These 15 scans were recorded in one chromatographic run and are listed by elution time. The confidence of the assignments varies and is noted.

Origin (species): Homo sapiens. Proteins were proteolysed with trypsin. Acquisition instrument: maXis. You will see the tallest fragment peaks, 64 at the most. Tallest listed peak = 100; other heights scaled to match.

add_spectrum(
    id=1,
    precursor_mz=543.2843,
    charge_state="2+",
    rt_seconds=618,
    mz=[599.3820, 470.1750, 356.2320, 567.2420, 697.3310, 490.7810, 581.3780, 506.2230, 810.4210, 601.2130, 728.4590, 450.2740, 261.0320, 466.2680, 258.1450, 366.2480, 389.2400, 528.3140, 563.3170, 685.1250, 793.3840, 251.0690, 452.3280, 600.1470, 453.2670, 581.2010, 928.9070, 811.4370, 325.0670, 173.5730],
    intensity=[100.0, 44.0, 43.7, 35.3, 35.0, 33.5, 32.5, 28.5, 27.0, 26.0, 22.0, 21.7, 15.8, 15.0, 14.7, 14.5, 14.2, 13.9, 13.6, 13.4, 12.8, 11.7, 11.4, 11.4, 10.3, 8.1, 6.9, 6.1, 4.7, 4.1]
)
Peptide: FHSDPLIEK, probability 0.30
Interpreted peaks: 258.1450 -> y2-H2O | 389.2400 -> y3 | 599.3820 -> y5 | 697.3310 -> b6 | 810.4210 -> b7

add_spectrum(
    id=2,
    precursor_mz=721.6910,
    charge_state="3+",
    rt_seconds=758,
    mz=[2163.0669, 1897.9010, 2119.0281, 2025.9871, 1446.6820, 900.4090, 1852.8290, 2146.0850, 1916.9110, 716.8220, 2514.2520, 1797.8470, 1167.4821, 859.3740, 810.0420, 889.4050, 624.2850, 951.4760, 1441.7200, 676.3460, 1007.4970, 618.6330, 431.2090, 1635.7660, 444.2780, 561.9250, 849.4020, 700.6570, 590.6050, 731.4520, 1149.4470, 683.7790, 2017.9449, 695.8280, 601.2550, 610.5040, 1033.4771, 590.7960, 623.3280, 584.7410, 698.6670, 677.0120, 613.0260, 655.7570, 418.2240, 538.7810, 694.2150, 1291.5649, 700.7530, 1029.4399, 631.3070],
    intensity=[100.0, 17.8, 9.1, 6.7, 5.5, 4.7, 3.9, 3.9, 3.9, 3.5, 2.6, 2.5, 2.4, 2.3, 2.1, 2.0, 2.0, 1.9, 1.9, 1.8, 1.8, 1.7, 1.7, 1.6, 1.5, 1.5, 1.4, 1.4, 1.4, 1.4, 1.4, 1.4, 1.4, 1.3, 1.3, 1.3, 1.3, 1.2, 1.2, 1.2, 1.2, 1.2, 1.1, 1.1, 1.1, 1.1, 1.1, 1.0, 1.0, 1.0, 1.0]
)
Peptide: HKVYAC(+57.02)EVTHQGLSSPVTK and a sodium ion in place of a proton (+21.982 Da), position not fixed by the fragments, probability 0.40
Interpreted peaks: 444.2780 -> y4 | 624.2850 -> b10++ | 716.8220 -> b12++ | 900.4090 -> b16-NH3++ | 1635.7660 -> y15 | 1897.9010 -> y17 | 2025.9871 -> y18

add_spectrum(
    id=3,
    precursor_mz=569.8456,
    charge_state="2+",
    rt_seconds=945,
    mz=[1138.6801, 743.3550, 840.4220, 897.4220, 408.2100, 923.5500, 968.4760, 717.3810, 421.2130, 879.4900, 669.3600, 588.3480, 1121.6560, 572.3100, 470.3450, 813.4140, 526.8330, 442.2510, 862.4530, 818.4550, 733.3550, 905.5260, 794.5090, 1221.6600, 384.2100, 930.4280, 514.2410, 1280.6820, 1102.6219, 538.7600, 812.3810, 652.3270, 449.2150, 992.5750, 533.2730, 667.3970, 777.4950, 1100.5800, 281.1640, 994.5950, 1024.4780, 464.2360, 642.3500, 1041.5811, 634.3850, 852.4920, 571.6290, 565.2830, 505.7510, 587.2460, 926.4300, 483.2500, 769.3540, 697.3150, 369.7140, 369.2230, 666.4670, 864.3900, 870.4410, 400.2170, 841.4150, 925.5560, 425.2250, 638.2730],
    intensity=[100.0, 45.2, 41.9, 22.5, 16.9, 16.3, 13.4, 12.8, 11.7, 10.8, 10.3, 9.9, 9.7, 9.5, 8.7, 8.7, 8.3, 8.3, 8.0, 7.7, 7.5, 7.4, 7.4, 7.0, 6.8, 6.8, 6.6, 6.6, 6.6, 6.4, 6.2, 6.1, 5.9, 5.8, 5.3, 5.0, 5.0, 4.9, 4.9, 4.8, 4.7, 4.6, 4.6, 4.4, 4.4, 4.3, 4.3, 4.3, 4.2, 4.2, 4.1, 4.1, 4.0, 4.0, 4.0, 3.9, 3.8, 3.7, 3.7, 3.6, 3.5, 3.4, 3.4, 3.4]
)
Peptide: SKEQLT(-18.01)PLIK, probability 0.35
Interpreted peaks: 652.3270 -> b6-NH3 | 669.3600 -> b6 | 777.4950 -> y7-NH3 | 794.5090 -> y7 | 862.4530 -> b8-NH3 | 879.4900 -> b8 | 923.5500 -> y8 | 992.5750 -> b9 | 1138.6801 -> p

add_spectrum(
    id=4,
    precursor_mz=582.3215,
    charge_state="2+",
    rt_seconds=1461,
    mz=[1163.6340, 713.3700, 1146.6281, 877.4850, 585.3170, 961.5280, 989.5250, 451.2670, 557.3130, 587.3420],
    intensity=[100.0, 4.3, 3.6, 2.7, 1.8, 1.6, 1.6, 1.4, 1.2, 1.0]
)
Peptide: no reliable match

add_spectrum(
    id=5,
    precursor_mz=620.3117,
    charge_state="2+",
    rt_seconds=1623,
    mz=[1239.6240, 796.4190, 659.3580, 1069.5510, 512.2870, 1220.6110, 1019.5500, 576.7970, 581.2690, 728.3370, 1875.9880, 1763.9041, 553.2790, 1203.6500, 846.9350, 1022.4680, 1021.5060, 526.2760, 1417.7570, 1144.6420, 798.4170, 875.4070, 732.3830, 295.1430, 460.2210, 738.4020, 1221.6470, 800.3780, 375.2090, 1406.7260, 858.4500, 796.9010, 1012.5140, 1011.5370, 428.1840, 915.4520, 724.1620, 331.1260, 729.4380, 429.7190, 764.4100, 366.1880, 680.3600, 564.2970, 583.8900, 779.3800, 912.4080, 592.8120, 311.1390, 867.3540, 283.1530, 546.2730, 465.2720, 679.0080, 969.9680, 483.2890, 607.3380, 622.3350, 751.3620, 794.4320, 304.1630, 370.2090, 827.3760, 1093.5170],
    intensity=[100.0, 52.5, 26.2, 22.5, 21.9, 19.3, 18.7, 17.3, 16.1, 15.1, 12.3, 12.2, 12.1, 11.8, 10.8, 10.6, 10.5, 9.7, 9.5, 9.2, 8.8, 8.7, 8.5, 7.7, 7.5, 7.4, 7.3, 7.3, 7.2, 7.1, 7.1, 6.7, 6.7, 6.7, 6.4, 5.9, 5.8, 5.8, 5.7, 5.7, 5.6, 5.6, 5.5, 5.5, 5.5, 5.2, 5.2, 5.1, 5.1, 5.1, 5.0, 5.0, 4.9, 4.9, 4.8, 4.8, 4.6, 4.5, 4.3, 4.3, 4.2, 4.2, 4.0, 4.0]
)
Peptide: SDQIHFFFAK, probability 0.99
Interpreted peaks: 331.1260 -> b3 | 512.2870 -> y4 | 526.2760 -> int(QIHF) | 576.7970 -> y9++ | 581.2690 -> b5 | 659.3580 -> y5 | 728.3370 -> b6 | 796.4190 -> y6 | 875.4070 -> b7 | 1022.4680 -> b8 | 1093.5170 -> b9 | 1239.6240 -> p

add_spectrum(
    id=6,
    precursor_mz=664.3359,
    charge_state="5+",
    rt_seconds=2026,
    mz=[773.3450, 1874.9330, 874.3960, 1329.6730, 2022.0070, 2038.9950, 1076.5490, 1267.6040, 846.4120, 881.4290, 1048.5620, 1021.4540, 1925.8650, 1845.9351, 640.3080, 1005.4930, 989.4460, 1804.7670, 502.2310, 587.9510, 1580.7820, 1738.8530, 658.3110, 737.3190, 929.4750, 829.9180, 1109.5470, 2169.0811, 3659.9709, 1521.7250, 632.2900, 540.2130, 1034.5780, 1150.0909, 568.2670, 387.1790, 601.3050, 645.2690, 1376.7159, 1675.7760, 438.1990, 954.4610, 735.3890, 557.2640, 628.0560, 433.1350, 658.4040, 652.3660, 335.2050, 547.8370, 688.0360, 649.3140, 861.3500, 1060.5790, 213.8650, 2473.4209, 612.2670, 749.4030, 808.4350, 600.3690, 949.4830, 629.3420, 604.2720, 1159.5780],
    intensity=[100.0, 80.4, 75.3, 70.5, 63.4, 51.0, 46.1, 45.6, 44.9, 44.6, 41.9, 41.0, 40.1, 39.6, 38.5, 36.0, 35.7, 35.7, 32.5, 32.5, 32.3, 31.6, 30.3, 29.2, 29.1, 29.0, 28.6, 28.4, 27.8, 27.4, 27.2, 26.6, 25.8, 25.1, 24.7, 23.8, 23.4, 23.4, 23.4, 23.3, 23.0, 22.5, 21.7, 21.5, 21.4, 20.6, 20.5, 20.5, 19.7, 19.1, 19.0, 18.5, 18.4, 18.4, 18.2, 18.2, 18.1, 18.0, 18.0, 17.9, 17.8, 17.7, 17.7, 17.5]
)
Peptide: IYSLWEHSTKNHLQLEGLFFTN(+0.98)GEHTSK, probability 0.90
Interpreted peaks: 387.1790 -> y7++ | 502.2310 -> y9-H2O++ | 601.3050 -> y5 | 640.3080 -> y6-H2O | 658.3110 -> y6 | 773.3450 -> y7 | 846.4120 -> y15-NH3++ | 874.3960 -> y8 | 929.4750 -> b7 | 949.4830 -> b24+++ | 1021.4540 -> y9 | 1580.7820 -> y14

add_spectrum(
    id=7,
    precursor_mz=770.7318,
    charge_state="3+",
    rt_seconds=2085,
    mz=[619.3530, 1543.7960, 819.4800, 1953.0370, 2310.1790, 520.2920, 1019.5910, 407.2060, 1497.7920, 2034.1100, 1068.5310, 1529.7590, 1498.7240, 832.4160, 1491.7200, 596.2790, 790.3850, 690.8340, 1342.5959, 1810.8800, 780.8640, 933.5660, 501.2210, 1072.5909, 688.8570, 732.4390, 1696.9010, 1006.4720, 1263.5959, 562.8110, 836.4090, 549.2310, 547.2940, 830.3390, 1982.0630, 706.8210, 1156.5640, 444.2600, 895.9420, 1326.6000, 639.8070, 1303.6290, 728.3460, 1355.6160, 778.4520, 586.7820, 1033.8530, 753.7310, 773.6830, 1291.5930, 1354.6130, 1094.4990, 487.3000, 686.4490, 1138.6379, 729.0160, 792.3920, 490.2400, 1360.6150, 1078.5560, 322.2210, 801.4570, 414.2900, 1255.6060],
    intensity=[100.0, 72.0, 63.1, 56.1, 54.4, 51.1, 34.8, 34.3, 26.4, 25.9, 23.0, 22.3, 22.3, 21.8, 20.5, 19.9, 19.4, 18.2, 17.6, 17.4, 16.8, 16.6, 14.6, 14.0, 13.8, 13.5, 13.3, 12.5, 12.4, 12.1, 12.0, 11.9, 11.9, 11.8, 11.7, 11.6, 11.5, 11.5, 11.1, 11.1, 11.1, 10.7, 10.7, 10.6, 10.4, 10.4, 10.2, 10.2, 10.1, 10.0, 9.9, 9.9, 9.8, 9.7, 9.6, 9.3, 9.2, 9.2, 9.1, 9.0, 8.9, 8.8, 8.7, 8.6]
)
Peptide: EFSHLGKEDFTSLSLVLYS(-18.01)R, probability 0.40
Interpreted peaks: 407.2060 -> y3 | 520.2920 -> y4 | 586.7820 -> b10-H2O++ | 596.2790 -> b5-H2O | 619.3530 -> y5 | 732.4390 -> y6 | 780.8640 -> b14-H2O++ | 801.4570 -> y7-H2O | 819.4800 -> y7 | 895.9420 -> b16++ | 1019.5910 -> y9 | 1068.5310 -> b19++ | 1263.5959 -> a11 | 1291.5930 -> b11 | 1360.6150 -> b12-H2O | 1491.7200 -> b13 | 1696.9010 -> y15 | 2310.1790 -> p

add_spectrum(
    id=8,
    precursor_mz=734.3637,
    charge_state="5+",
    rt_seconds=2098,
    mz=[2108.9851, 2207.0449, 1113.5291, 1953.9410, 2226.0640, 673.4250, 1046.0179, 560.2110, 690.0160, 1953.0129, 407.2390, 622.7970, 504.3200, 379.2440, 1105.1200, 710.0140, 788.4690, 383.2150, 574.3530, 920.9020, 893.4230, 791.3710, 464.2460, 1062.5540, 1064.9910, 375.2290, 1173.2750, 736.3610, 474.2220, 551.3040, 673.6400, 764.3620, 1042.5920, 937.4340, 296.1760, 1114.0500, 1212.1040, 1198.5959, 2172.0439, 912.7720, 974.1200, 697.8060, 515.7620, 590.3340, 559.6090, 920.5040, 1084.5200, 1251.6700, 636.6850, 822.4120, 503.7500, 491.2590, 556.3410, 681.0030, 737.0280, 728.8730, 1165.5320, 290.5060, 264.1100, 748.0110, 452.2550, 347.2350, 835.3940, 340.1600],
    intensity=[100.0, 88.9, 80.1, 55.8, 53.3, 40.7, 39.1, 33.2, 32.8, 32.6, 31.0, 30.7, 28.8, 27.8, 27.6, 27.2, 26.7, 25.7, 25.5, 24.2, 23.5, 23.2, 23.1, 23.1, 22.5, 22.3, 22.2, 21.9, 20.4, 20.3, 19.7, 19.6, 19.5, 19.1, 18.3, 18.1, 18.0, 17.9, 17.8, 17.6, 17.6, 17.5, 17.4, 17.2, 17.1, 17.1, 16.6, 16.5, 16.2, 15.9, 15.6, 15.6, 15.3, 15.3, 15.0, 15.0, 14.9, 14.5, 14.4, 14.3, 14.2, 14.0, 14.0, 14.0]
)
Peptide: no confident match

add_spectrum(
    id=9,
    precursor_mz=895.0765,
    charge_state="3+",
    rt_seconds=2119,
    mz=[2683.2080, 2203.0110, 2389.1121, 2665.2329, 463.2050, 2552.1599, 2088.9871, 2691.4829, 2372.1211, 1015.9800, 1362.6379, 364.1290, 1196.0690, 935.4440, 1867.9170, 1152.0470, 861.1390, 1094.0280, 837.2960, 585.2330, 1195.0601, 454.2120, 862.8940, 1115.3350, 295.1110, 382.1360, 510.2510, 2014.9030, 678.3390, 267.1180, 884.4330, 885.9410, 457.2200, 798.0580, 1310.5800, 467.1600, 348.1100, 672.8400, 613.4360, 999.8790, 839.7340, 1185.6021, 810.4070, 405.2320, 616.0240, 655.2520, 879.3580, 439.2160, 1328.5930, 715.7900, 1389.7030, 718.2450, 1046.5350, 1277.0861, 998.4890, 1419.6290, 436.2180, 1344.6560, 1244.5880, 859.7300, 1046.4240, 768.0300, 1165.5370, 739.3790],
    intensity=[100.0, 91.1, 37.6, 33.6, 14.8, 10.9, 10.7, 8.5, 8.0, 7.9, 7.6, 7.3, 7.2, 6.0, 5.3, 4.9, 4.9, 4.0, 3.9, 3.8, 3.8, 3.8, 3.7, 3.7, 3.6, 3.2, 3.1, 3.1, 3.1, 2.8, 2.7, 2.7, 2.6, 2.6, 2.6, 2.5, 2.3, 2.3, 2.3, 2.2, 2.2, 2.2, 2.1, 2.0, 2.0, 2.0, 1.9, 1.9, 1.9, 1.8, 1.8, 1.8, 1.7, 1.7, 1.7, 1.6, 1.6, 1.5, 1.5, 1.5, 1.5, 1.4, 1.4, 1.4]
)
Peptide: MYSVN(+0.98)GYTFGSLPGLSMC(+57.02)AEDRVK, probability 0.85
Interpreted peaks: 267.1180 -> a2 | 295.1110 -> b2 | 364.1290 -> b3-H2O | 382.1360 -> b3 | 439.2160 -> y7++ | 463.2050 -> b4-H2O | 768.0300 -> y21+++ | 810.4070 -> y15++ | 1015.9800 -> y18++ | 1046.4240 -> b9-H2O | 1195.0601 -> y22++ | 1344.6560 -> y12-H2O | 1362.6379 -> y12 | 1867.9170 -> y17 | 2203.0110 -> y20 | 2372.1211 -> y22-NH3 | 2389.1121 -> y22 | 2552.1599 -> y23 | 2683.2080 -> p

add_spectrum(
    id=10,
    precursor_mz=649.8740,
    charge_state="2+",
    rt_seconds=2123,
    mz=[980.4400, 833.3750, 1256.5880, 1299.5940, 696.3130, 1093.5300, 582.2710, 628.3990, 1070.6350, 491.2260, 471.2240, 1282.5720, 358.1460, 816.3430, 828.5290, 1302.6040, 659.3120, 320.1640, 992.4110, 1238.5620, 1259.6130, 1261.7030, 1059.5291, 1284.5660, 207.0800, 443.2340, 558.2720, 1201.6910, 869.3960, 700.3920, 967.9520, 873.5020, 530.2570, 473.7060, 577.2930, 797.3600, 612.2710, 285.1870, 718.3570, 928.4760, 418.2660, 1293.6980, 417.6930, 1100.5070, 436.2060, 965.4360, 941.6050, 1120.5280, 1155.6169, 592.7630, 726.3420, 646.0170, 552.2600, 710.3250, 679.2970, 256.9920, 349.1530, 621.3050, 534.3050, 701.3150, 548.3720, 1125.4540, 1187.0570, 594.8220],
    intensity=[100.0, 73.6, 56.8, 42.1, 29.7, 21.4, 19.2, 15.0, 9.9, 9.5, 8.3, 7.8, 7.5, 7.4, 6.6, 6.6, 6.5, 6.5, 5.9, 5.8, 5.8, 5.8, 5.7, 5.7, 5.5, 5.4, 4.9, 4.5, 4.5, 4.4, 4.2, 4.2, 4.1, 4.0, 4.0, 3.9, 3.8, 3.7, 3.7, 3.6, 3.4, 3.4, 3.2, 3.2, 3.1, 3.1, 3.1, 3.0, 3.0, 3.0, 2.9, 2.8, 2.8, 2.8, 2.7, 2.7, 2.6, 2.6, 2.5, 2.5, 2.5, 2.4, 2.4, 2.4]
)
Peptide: PMEISLPIALSK, probability 0.65
Interpreted peaks: 358.1460 -> b3 | 418.2660 -> y4 | 443.2340 -> a4 | 471.2240 -> b4 | 628.3990 -> y6 | 828.5290 -> y8 | 941.6050 -> y9 | 1070.6350 -> y10 | 1201.6910 -> y11

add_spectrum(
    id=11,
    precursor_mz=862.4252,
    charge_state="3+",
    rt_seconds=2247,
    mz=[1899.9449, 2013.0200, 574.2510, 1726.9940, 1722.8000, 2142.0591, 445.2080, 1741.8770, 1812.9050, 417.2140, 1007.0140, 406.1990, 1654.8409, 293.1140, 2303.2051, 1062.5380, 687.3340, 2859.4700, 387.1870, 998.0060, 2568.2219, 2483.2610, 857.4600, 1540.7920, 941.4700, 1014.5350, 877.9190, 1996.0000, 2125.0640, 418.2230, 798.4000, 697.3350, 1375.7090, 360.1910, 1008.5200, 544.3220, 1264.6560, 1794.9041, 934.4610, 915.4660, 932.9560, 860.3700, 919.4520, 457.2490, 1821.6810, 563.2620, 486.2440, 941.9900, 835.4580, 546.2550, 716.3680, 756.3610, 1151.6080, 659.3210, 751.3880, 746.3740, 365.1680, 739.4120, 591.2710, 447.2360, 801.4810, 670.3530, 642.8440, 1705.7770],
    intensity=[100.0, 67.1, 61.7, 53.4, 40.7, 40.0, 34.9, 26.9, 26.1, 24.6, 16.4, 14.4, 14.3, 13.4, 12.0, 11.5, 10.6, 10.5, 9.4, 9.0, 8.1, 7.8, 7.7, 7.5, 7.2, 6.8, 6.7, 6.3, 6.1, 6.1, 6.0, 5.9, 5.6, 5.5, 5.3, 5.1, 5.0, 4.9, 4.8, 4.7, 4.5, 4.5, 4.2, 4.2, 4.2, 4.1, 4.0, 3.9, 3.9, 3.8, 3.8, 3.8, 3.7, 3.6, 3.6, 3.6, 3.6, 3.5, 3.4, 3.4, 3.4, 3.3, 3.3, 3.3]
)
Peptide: QGLYELS(-18.01)ASNFELHVAQGDHFIK, probability 0.90
Interpreted peaks: 406.1990 -> int(LYE) | 445.2080 -> b4-NH3 | 544.3220 -> y4 | 574.2510 -> b5-NH3 | 591.2710 -> b5 | 687.3340 -> b6-NH3 | 716.3680 -> y6 | 756.3610 -> b7-NH3 | 915.4660 -> y8 | 932.9560 -> y17-NH3++ | 941.4700 -> y17++ | 998.0060 -> y18++ | 1014.5350 -> y9 | 1062.5380 -> y19++ | 1151.6080 -> y10 | 1264.6560 -> y11 | 1375.7090 -> y12-H2O | 1540.7920 -> y13 | 1654.8409 -> y14 | 1741.8770 -> b16 | 1794.9041 -> y16-H2O | 1812.9050 -> y16

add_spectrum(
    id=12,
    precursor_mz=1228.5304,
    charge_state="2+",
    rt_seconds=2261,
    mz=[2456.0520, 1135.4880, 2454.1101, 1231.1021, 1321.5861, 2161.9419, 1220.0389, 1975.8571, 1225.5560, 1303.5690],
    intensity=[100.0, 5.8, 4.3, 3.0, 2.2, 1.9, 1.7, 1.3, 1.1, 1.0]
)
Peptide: MYSVN(+0.98)GYTFGSLPGLSMC(+57.02)AEDR, probability 0.50
Interpreted peaks: 1135.4880 -> y10 | 1220.0389 -> p-NH3++ | 1303.5690 -> b12-H2O | 1321.5861 -> b12 | 1975.8571 -> y18 | 2161.9419 -> y20 | 2456.0520 -> p

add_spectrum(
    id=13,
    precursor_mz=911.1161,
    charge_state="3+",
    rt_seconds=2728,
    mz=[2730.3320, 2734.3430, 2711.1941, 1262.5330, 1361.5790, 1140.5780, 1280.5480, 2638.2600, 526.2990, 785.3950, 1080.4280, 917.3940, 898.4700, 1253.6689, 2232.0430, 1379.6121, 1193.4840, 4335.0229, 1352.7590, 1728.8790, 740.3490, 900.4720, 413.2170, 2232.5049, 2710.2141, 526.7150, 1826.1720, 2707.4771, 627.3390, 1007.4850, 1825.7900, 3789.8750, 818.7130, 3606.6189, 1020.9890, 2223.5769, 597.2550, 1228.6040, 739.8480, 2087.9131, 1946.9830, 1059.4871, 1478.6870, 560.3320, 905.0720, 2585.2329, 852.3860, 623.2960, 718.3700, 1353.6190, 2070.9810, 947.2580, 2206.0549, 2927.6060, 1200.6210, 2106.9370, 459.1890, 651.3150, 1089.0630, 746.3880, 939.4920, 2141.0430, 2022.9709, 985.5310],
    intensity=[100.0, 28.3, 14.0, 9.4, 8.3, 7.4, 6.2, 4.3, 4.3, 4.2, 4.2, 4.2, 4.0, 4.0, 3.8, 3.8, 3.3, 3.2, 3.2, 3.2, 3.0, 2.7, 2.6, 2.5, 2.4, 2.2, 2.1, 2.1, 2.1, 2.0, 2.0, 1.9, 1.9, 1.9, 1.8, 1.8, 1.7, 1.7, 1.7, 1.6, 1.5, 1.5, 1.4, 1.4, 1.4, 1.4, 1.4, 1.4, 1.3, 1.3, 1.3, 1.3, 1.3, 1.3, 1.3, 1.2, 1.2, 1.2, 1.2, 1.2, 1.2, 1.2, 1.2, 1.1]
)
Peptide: (+57.02)-RMPC(+57.02)AEDYLSVVLNQLC(+57.02)VLHEK, probability 0.30; else RMPC(+57.02)AE(+57.02)DYLSVVLNQLC(+57.02)VLHEK, probability 0.15; else RMPC(+57.02)AED(+57.02)YLSVVLNQLC(+57.02)VLHEK, probability 0.15; else RM(+57.02)PC(+57.02)AEDYLSVVLNQLC(+57.02)VLHEK, probability 0.10
Too few site-determining ions to place the modification firmly.
Interpreted peaks for the leading candidate: 413.2170 -> y3 | 459.1890 -> b7++ | 526.2990 -> y4 | 597.2550 -> b9++ | 627.3390 -> y10++ | 739.8480 -> b12++ | 785.3950 -> y6 | 898.4700 -> y7 | 1080.4280 -> b8 | 1140.5780 -> y9 | 1193.4840 -> b9 | 1228.6040 -> b20++ | 1253.6689 -> y10 | 1262.5330 -> b10-H2O | 1280.5480 -> b10 | 1352.7590 -> y11 | 1361.5790 -> b11-H2O | 1379.6121 -> b11 | 1478.6870 -> b12 | 1946.9830 -> b16 | 2106.9370 -> b17 | 2206.0549 -> b18 | 2585.2329 -> b21

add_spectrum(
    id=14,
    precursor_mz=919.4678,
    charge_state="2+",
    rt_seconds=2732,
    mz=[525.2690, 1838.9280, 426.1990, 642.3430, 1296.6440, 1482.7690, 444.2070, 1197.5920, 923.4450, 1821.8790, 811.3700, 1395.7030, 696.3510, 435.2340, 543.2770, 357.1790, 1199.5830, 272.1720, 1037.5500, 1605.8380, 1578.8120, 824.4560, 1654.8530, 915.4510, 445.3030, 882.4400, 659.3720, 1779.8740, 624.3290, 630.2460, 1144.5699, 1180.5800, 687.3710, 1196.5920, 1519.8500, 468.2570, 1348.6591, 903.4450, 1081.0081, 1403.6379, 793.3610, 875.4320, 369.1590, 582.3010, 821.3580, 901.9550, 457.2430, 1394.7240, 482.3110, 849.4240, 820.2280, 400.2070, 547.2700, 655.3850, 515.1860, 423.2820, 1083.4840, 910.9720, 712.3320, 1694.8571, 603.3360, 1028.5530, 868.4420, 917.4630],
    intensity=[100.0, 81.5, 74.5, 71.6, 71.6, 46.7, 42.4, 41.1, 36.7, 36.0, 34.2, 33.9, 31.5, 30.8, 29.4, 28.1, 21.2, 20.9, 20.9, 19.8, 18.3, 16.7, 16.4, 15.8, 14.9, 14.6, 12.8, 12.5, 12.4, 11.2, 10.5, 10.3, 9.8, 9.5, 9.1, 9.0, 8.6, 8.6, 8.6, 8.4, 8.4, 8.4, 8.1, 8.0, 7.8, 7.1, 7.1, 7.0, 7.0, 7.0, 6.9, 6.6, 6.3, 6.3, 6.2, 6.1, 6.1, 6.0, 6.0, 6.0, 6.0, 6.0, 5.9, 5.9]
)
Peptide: unknown

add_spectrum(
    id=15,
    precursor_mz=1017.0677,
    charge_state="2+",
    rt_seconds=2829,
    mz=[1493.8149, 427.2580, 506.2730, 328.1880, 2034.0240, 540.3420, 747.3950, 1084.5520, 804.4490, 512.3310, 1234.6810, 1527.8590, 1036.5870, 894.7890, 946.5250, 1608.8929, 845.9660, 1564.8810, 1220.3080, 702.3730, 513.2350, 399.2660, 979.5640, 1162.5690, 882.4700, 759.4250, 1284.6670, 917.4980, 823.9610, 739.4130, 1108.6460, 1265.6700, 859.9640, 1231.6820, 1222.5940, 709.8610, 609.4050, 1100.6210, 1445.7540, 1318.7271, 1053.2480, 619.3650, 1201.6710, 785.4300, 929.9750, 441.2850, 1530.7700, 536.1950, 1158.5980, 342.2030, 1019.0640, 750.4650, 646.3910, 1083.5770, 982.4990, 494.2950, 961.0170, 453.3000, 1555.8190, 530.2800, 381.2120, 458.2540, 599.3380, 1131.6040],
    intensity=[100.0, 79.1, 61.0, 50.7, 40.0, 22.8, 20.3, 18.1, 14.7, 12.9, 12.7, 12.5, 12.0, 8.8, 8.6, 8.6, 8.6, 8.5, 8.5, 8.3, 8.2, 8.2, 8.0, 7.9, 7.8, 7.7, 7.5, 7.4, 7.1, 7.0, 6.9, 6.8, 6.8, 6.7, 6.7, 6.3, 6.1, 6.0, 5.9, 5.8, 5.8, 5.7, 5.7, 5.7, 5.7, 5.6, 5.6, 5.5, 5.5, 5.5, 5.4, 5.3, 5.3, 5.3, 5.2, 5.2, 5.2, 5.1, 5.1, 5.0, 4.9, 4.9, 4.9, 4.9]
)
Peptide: DLVVLPLSITTDFIPSFR, probability 0.90
Interpreted peaks: 328.1880 -> b3 | 427.2580 -> b4 | 506.2730 -> y4 | 540.3420 -> b5 | 619.3650 -> y5 | 747.3950 -> y13++ | 750.4650 -> b7 | 982.4990 -> y8 | 1265.6700 -> y11-H2O | 1493.8149 -> y13 | 1527.8590 -> b14